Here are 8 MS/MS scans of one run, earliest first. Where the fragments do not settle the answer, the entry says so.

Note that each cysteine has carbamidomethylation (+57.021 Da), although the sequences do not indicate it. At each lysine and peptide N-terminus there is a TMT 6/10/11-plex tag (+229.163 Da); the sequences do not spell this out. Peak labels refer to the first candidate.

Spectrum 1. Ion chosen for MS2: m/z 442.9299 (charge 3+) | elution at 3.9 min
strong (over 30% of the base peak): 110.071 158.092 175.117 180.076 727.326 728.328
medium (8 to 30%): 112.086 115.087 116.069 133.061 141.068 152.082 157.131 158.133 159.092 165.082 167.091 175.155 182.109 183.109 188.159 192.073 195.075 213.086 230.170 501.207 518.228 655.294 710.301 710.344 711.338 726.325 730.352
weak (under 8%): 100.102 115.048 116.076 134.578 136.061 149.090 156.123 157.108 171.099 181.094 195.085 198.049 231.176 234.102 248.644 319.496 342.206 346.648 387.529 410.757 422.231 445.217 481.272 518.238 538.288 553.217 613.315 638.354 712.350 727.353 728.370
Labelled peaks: no ion series assigned
Peptide candidates: unknown
Neutral mass: 1325.768 Da

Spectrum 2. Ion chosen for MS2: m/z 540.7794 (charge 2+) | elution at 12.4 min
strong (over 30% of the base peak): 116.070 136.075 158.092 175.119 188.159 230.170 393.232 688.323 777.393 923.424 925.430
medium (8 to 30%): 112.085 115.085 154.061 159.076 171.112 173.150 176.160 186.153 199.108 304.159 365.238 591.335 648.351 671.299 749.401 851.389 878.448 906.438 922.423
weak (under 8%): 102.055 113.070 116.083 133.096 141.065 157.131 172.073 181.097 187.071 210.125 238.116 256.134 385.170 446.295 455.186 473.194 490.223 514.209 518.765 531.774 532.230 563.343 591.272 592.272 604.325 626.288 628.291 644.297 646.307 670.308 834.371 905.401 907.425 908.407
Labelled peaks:
  175.119 y1
  304.159 y2
  490.223 y4
  591.272 y5
  688.323 y6
  393.232 b1
  591.335 b3
  648.351 b4
  777.393 b5
  906.438 b6
  158.092 y1-NH3
  473.194 y4-NH3
  670.308 y6-H2O
  671.299 y6-NH3
  365.238 a1
  563.343 a3
  749.401 a5
  531.774 prec-H2O++
  141.065 int. TG-H2O
  159.076 int. TG
  171.112 int. PT-CO
  181.097 int. PT-H2O
  187.071 int. GE
  199.108 int. PT
  385.170 int. PTGE
  514.209 int. PTGEE
  102.055 imm E
  112.085 imm R-NH3
  136.075 imm Y
  230.170 cleaved tag
Peptide candidates:
1) YPTGEER (fairly confident)
Molecular formula: C44[13C]4H74N11[15N]O16
Neutral mass: 1079.544 Da
Order taken from the database: none

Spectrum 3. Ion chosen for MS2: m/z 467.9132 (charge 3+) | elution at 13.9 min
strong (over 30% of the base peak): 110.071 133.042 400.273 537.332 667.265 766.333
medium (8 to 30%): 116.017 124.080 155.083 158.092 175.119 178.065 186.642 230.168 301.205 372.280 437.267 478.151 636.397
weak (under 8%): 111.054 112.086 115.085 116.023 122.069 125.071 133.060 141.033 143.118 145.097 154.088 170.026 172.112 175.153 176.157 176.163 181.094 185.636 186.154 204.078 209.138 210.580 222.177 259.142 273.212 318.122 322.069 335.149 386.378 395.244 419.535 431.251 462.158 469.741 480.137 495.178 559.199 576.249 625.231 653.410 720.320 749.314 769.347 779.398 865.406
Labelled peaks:
  175.119 y1
  335.149 y2
  495.178 y3
  667.265 y5
  766.333 y6
  865.406 y7
  301.205 b1
  400.273 b2
  537.332 b3
  636.397 b4
  158.092 y1-NH3
  318.122 y2-NH3
  478.151 y3-NH3
  749.314 y6-NH3
  273.212 a1
  372.280 a2
  110.071 imm H
  112.086 imm R-NH3
  133.042 imm C(cam)
  230.168 cleaved tag
Peptide candidates:
1) AVHVVATCCR (confident)
Molecular formula: C55[13C]4H101N18[15N]O16S2
Neutral mass: 1400.718 Da
Order taken from the database: A6-T7

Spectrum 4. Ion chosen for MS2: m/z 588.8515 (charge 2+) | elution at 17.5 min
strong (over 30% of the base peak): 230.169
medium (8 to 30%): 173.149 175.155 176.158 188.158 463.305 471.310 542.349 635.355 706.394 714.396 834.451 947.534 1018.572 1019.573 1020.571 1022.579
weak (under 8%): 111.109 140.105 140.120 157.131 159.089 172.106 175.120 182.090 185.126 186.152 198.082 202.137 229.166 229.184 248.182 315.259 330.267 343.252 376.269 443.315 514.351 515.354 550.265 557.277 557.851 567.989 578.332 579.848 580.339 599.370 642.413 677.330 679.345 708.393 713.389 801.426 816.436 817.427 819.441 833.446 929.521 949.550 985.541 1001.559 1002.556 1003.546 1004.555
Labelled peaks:
  376.269 y1
  463.305 y2
  578.332 y3
  635.355 y4
  706.394 y5
  834.451 y6
  343.252 b1
  471.310 b2
  542.349 b3
  599.370 b4
  714.396 b5
  801.426 b6
  816.436 y6-H2O
  817.427 y6-NH3
  315.259 a1
  443.315 a2
  514.351 a3
  579.848 prec-H2O++
  580.339 prec-NH3++
  230.169 cleaved tag
Peptide candidates:
1) LQAGDSK (fairly confident)
Molecular formula: C45[13C]8H91N11[15N]2O16
Source protein: 3'(2'),5'-bisphosphate nucleotidase 1 (HaLaN_00214, A0A699Y8V5)
Neutral mass: 1175.688 Da
Order taken from the database: none

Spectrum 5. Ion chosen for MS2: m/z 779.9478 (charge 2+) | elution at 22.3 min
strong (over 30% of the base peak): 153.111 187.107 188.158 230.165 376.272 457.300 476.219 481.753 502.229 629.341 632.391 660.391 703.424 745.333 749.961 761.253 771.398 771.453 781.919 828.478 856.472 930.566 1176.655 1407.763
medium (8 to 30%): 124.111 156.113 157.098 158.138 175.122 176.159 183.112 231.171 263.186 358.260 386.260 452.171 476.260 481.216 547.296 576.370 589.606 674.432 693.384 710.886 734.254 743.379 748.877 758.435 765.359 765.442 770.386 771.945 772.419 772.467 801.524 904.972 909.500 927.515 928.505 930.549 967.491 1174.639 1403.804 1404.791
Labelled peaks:
  376.272 y1
  632.391 y5
  703.424 y6
  930.549 y8
  386.260 b2
  457.300 b3
  629.341 b5
  743.379 b6
  856.472 b7
  927.515 b8
  909.500 b8-H2O
  967.491 b9-NH3
  358.260 a2
  828.478 a7
  771.453 prec-NH3++
Peptide candidates:
1) GVAGDNIAGGAAK (confident)
Molecular formula: C61[13C]8H117N17[15N]2O21
Source protein: Glyoxal oxidase N-terminal domain-containing protein (HaLaN_02855, A0A699YF54)
Neutral mass: 1557.881 Da
Order taken from the database: G1-V2, G4-D5, G9-A12

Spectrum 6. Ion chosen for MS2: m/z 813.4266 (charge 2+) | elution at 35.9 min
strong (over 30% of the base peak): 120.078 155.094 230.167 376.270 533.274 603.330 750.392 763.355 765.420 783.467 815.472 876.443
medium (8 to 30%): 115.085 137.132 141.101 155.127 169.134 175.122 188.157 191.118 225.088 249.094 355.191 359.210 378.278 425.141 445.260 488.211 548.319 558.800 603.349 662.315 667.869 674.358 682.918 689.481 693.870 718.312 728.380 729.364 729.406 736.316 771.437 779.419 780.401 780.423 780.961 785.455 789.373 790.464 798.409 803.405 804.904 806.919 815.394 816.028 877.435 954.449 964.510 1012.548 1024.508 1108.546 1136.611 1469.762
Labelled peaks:
  376.270 y1
  876.443 y5
  1136.611 y7
  359.210 b1
  603.330 b3
  750.392 b4
  804.904 prec-NH3++
  120.078 imm F
  230.167 cleaved tag
Peptide candidates:
1) EMIFPNCEK (tentative)
Neutral mass: 1624.839 Da

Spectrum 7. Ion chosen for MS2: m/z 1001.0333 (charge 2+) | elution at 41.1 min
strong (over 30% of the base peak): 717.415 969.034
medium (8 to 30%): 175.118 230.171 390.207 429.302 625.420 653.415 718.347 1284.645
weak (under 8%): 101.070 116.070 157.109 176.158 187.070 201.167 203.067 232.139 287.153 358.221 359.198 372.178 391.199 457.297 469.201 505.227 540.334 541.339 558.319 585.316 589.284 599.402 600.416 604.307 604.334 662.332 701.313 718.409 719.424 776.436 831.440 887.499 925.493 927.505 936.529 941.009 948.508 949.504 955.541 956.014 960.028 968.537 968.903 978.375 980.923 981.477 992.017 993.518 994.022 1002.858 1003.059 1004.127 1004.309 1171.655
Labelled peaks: no ion series assigned
Peptide candidates: no reliable match
Neutral mass: 2000.052 Da

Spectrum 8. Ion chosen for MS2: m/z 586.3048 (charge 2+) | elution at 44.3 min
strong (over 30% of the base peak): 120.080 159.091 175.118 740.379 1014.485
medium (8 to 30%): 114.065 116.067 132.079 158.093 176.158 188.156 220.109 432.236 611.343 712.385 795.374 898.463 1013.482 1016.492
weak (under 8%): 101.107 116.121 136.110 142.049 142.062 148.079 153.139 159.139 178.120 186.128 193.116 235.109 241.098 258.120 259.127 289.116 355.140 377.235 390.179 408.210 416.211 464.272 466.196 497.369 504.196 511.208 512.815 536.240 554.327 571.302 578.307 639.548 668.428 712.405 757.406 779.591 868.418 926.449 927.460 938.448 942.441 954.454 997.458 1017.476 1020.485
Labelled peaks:
  175.118 y1
  432.236 y3
  795.374 y6
  377.235 b1
  464.272 b2
  611.343 b3
  740.379 b4
  926.449 b5
  158.093 y1-NH3
  712.385 a4
  898.463 a5
  235.109 int. SF
  258.120 int. WA
  120.080 imm F
  159.091 imm W
  927.460 b5 M+1
Peptide candidates:
1) FSFEWAR (tentative)
Neutral mass: 1170.595 Da

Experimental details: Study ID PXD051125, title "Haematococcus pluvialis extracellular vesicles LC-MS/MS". EVs isolated from culture medium; proteins extracted with an exosome protein kit, reduced with DTT, alkylated with iodoacetamide, trypsin digested, C18 desalted, TMT labelled, HPLC fractionated, LC-MS/MS, MaxQuant. The sample: organism: Haematococcus pluvialis; material: extracellular vesicles from culture medium; treatment: high light (350 µmol/m2/s) and sodium acetate (45 mM) stress; extract: exosome protein extraction kit, tryptic peptides; method: TMT labelling, HPLC fractionation, LC-MS/MS. Protein digestion was performed with trypsin.